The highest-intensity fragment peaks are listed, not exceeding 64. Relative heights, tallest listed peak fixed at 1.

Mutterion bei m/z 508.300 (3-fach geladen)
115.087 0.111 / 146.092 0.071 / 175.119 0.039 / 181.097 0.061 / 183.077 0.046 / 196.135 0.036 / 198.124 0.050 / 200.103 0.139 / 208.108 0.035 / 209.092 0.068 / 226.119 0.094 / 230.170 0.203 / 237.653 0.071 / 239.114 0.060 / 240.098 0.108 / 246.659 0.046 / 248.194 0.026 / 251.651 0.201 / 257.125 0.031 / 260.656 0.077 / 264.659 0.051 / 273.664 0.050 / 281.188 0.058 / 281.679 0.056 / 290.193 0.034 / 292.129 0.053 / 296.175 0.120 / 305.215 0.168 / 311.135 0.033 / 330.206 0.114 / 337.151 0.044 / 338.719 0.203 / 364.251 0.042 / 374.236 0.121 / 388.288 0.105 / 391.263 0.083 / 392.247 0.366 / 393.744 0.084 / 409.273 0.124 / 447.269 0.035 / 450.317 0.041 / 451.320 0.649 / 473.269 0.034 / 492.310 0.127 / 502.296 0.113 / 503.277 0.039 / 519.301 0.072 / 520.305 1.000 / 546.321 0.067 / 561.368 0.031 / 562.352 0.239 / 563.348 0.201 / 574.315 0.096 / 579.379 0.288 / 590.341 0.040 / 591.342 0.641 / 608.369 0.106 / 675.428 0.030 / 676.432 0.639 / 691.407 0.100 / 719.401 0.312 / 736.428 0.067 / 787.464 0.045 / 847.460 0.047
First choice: [TMTpro]-SQAQQPQK[TMTpro] - confident, 99%
Modified residues: a TMTpro tag on the N-terminus and a TMTpro tag on K8
Elemental formula: C53[13C]14H113N15[15N]4O20
Theoretical neutral mass: 1521.8760 Da
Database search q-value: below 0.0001
Protein match: Protein LSM12 (LSM12, Q3MHD2)
Species: Homo sapiens
Neutral mass: 1521.878 Da
Residues the ladder does not order: none
Identified fragments: [(451.320, "y1"), (579.379, "y2"), (290.193, "y2²⁺"), (676.432, "y3"), (338.719, "y3²⁺"), (502.296, "y6²⁺"), (392.247, "b1"), (520.305, "b2"), (591.342, "b3"), (719.401, "b4"), (847.460, "b5"), (561.368, "y2-H2O"), (562.352, "y2-NH3"), (281.679, "y2-NH3²⁺"), (330.206, "y3-NH3²⁺"), (787.464, "y4-NH3"), (503.277, "b2-NH3"), (574.315, "b3-NH3"), (364.251, "a1"), (492.310, "a2"), (563.348, "a3"), (691.407, "a4"), (198.124, "int QP-CO"), (200.103, "int QA"), (226.119, "int QP"), (257.125, "int QQ"), (305.215, "intact tag")]

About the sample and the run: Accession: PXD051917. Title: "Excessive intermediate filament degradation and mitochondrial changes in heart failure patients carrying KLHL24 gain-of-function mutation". The analysed material came from Homo sapiens. Proteolytic enzyme: trypsin. MS2 spectra: HCD, acquired on Orbitrap Exploris 480.